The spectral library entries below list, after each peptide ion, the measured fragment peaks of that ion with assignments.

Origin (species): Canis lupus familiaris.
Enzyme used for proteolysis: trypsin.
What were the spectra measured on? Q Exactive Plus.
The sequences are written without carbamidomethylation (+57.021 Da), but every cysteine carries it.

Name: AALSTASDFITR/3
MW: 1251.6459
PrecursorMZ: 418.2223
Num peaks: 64
87.10 38
88.04 77 imm D
102.06 69
110.07 44
112.09 25 imm R-17
115.09 254 a(2)
116.07 61
120.08 999 imm F
129.10 132
136.08 40
143.08 228 b(2)
143.12 22
145.10 34 TA-28 internal
147.11 104
157.13 59 AL-28 internal
159.08 159 AS internal
159.09 26
161.09 37 ST-28 internal
169.10 26
171.08 84 ST-18 internal
173.09 45 TA internal
173.13 47 LS-28 internal
175.07 38 SD-28 internal
175.12 292 y(1)
185.13 29 AL internal
187.07 77
187.14 29 IT-28 internal
189.09 35 ST internal
201.12 54 LS internal
203.07 43 SD internal
211.14 45
214.12 44
215.14 48 IT internal
219.15 84
229.12 38
233.16 114 FI-28 internal
235.11 82 DF-28 internal
247.14 25
254.15 26
256.17 81 b(3)
260.20 135
261.16 68 FI internal
263.10 35 DF internal
268.66 27 y(4)^2
276.17 414 y(2)
277.12 59
284.16 34
313.15 51
325.19 32 b(4)-18
328.19 51
337.19 23
371.23 49
389.25 378 y(3)
390.20 58
408.22 37
426.23 26 b(5)-18
519.31 37
536.32 400 y(4)
588.38 38
649.39 52
651.35 111 y(5)
738.38 107 y(6)
809.42 59 y(7)
997.49 34 y(9)
Probability: 99%

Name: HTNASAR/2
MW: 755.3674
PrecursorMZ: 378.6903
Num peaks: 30
66.83 16
70.07 26
83.06 13
84.08 14
110.07 999 imm H
116.07 14
129.10 13
138.07 22
156.08 18
166.10 53
175.12 95 y(1)
186.09 11 NA internal
195.09 35
211.12 33 a(2)
216.10 16 TN internal
229.13 21 y(2)-17
239.11 62 b(2)
246.16 12 y(2)
287.13 13 TNA internal
297.12 12
316.16 26 y(3)-17
333.19 13 y(3)
361.17 12
369.69 84 precursor-18^2
404.23 24 y(4)
518.27 104 y(5)
575.29 16
585.27 11
619.32 165 y(6)
629.30 77
Probability: 99%